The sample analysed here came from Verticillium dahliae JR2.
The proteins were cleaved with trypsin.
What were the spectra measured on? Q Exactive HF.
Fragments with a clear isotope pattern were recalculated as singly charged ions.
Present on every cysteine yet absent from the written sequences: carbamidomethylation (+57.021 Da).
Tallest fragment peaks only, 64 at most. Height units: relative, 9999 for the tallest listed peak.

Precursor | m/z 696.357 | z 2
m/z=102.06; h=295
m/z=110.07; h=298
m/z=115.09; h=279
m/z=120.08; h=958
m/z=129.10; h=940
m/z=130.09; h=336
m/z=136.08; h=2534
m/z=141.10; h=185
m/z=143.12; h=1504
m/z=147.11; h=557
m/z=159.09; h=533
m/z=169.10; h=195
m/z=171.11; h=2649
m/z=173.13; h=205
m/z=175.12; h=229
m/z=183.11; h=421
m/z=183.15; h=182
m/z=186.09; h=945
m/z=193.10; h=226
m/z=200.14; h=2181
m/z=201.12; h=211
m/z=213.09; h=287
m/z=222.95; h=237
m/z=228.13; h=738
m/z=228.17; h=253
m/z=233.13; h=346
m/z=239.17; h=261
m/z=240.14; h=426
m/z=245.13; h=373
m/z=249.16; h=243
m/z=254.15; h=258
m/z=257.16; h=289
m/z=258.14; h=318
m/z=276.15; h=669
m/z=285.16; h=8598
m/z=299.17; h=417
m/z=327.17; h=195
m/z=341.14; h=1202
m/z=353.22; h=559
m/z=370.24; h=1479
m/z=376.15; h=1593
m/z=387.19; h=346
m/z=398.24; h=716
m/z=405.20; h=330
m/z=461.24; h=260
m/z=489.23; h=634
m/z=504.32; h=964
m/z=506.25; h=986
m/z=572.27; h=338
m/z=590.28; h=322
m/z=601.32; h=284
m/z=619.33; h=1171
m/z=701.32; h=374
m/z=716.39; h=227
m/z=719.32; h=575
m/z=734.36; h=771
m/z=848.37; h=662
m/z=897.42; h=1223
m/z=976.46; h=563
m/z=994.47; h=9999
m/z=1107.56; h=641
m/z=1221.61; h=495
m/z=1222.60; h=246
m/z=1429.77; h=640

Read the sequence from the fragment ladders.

For the precursor at m/z 696.357 in charge state 2+, the neutral mass is 1390.699 Da.

y series, read from the C-terminus, beginning at water plus a proton (19.018):
y1 147.11: +128.09 = K
y2 276.15: +129.04 = E
y3 405.20: +129.05 = E
y4 506.25: +101.05 = T
y5 619.33: +113.08 = L/I
y6 734.36: +115.03 = D
y7 897.42: +163.06 = Y
y8 994.47: +97.05 = P
y9 1107.56: +113.09 = L/I
From the last y ion to the intact peptide (MH+): 284.15 = a gap that fits F + H, or Q + R (order open)

From the N-terminus, the b series, with one proton (1.007) as its origin:
b2 171.11: +170.10 = a gap that fits A + V, or G + L/I (order open)
b3 285.16: +114.05 = N
b4 398.24: +113.08 = L/I

That gives [gap 170.10]NLPYDLTEEK; these steps do not settle the rest. Leu and Ile weigh the same, so both are written L.

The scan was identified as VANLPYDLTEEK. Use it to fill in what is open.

- VA: calculated 170.106, observed 170.10
Whole peptide: calculated 1390.698 Da, measured 1390.699.

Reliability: confident
Labelled peaks:
- 102.06: imm(E)
- 129.10: y1-H2O
- 130.09: y1-NH3
- 136.08: imm(Y)
- 143.12: a2
- 147.11: y1
- 171.11: b2
- 186.09: int AN
- 200.14: int NL-CO
- 228.13: int NL
- 257.16: a3
- 258.14: y2-H2O
- 276.15: y2
- 285.16: b3
- 299.17: int ANL
- 370.24: a4
- 376.15: int PYD
- 387.19: y3-H2O
- 398.24: b4
- 405.20: y3
- 489.23: int LPYD
- 506.25: y4
- 590.28: int PYDLT
- 601.32: y5-H2O
- 619.33: y5
- 719.32: int PYDLTE
- 734.36: y6
- 897.42: y7
- 976.46: y8-H2O
- 994.47: y8
- 1107.56: y9